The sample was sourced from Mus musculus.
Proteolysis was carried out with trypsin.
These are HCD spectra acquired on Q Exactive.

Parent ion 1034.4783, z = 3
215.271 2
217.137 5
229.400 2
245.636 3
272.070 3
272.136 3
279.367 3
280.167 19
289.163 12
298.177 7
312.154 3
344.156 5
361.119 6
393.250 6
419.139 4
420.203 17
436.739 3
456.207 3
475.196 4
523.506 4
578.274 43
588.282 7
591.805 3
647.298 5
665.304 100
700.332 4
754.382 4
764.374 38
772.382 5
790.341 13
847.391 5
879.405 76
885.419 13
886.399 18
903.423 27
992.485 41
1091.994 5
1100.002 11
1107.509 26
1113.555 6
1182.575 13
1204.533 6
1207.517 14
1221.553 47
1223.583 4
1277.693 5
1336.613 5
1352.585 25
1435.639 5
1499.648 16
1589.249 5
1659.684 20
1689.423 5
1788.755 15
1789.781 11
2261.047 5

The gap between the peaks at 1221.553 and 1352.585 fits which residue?
The step is 131.032; methionine (M) has residue mass 131.040 and matches it.

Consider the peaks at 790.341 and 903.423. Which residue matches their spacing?
That is a gap of 113.082, so it matches leucine or isoleucine (L/I) (residue mass 113.084).

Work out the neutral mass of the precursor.
Neutral mass = 3 × (m/z − 1.00728) = 3100.413 Da.

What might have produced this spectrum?
  LMSANASDLPLSIEC(cam)FMNDIDVSGTMNR: 0.99

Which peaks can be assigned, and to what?
217.137 a2; 272.136 y2-NH3; 280.167 int(PLS-H2O); 289.163 y2; 298.177 int(PLS); 344.156 int(SANA); 361.119 int(MND); 420.203 y3; 578.274 y5; 588.282 b6; 647.298 y6-H2O; 665.304 y6; 700.332 int(PLSIEC(cam)); 764.374 y7; 790.341 b8; 879.405 y8; 885.419 b9-H2O; 886.399 b9-NH3; 903.423 b9; 992.485 y9; 1100.002 y19++; 1107.509 y10; 1113.555 b11; 1182.575 b12-H2O; 1204.533 y11-NH3; 1221.553 y11; 1352.585 y12; 1499.648 y13; 1659.684 y14; 1788.755 y15

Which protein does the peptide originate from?
Heat shock 70 kDa protein 4 (Hspa4, Q61316), residues 276 to 303.

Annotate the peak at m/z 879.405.
Ion: y8. m/z: 879.405. Corresponds to the last 8 residues (DVSGTMNR), charge 1+.